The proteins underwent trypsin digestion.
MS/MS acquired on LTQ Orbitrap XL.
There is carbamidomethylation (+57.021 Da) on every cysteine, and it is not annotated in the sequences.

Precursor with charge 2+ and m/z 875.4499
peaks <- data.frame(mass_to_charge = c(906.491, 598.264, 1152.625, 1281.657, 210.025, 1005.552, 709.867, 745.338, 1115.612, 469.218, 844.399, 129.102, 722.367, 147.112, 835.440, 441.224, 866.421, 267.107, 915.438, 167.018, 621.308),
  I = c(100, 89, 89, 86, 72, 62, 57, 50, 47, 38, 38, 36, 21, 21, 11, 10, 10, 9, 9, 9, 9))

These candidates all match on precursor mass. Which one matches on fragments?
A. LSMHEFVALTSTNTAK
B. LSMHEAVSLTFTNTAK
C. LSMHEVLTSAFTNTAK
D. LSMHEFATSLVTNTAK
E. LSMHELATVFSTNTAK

Which one? A, LSMHEFVALTSTNTAK.

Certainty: 90%
Explained peaks: 129.10 (y1-H2O), 147.11 (y1), 267.11 (internal HE), 441.22 (a4), 469.22 (b4), 598.26 (b5), 621.31 (y6), 709.87 (y13++), 722.37 (y7), 745.34 (b6), 835.44 (y8), 844.40 (b7), 906.49 (y9), 915.44 (b8), 1005.55 (y10), 1152.63 (y11), 1281.66 (y12)